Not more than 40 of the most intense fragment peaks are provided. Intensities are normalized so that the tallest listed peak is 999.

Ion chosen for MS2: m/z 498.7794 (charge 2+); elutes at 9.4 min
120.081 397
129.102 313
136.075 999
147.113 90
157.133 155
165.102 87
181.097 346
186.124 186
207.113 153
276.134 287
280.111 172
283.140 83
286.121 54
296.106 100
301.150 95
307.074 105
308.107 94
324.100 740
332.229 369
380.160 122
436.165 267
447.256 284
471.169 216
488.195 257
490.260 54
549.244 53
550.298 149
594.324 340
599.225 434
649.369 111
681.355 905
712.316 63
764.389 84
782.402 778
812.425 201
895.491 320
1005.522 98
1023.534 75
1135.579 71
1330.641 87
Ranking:
1. ALYVANFAK, very strong
Modified residues: none | Molecular formula: C48H73N11O12 | Monoisotopic mass: 995.5440 Da | Backbone bonds with an ion: 4 of 8 | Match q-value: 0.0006 | Observed mass: 995.544 Da | Order not fixed by the main ion series: A1-L2, A5-A8
Labelled peaks:
147.113,y(1)
550.298,y(5)
649.369,y(6)
812.425,y(7)
447.256,b(4)
129.102,y(1)-H2O
157.133,a(2)
490.260,parent-NH3^2+
120.081,Imm-F
136.075,Imm-Y

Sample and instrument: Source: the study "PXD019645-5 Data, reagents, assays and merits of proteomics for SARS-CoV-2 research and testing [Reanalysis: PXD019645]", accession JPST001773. Proteins were digested with trypsin. Source instrument: Orbitrap Fusion Lumos.